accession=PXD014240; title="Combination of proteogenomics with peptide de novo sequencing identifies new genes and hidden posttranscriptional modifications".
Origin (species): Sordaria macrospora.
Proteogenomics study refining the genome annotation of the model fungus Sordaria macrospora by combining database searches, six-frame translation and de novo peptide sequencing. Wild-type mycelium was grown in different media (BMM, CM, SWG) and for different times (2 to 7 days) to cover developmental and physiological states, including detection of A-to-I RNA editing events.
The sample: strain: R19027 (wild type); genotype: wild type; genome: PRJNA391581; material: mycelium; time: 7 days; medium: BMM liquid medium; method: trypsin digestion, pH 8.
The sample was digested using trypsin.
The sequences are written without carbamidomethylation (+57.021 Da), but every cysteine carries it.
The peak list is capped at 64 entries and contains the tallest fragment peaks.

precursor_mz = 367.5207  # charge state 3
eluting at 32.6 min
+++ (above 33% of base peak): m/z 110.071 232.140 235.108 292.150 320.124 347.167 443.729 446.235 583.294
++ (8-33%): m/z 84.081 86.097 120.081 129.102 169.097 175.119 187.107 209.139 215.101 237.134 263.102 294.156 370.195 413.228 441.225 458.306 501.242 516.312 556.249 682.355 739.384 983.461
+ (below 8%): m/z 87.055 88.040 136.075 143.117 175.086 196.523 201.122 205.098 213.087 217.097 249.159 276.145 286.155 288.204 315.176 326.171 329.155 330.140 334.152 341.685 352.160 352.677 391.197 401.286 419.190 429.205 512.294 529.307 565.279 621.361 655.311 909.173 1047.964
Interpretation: VDFGVHVN(deam)GR - secure
Modified residues: deamidation on N8
Theoretical neutral mass: 1099.5411 Da
Error: -0.7 ppm
Intensity explained: 81%
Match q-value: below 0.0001
Source protein: Methionine aminopeptidase 2 (SMACR_05580, A0A8S8ZGL3)
Protein positions: 210-219
Precursor neutral mass: 1099.540 Da
Stretches of unproven order: none
Peak annotations: immonium D = 88.040, immonium H = 110.071, immonium F = 120.081, y1 = 175.119, a2 = 187.107, FG internal = 205.098, VH-CO internal = 209.139, b2 = 215.101, y2 = 232.140, DF-CO internal = 235.108, VH internal = 237.134, DF internal = 263.102, y5^2+ = 292.150, GVH internal = 294.156, DFG internal = 320.124, y3-H2O = 329.155, y3-NH3 = 330.140, y6^2+ = 341.685, y3 = 347.167, HVN(deam) internal = 352.160, y7^2+ = 370.195, a4 = 391.197, b4 = 419.190, y4-NH3 = 429.205, FGVH internal = 441.225, y8^2+ = 443.729, y4 = 446.235, y9^2+ = 501.242, y5 = 583.294, y7 = 739.384, y9-H2O = 983.461